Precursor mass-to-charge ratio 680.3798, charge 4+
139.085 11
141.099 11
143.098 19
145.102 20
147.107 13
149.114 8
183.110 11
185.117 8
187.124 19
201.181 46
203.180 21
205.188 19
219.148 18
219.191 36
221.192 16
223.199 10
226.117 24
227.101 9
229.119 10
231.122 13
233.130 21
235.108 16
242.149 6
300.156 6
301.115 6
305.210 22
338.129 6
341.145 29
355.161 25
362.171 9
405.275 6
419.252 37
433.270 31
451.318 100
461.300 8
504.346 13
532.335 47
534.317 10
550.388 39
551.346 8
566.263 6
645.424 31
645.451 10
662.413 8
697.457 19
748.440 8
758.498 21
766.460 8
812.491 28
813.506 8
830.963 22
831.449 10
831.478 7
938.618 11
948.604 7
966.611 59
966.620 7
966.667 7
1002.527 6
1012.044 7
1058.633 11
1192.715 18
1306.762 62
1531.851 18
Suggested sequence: [iTRAQ8plex]-QTK[iTRAQ8plex]PENPQEFVDFVK[iTRAQ8plex] [secure, 99%]
PTMs: an iTRAQ 8-plex tag on the N-terminus, an iTRAQ 8-plex tag on K3 and an iTRAQ 8-plex tag on K15; Theoretical neutral mass: 2717.5156 Da; Mass error: -9.4 ppm; Share of listed intensity explained: 43%; Cleavages seen: 12 of 14; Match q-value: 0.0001; Organism: Arachis hypogaea; Measured neutral mass: 2717.490 Da
Peaks accounted for:
y1: 451.318
b6: 1306.762
b4++: 532.335
y2: 550.388
b1: 433.270
int. PEN: 341.145
y4: 812.491
int. PQE: 355.161
b9++: 830.963
y3: 697.457
b8: 1531.851
b5: 1192.715
y6: 1058.633
a3: 938.618
b2: 534.317
int. FVD: 362.171
b3-H2O: 948.604
b3: 966.620
b12-H2O++: 1002.527
a1: 405.275

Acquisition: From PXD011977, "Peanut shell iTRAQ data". The sample was obtained from Arachis hypogaea. Sample conditions: run type: fraction series; material: shell; extract: high-pH reversed-phase peptide fraction; itraq channels: mixed treatment conditions. Enzymatic digestion was performed using trypsin. Instrument for these spectra: TripleTOF 5600.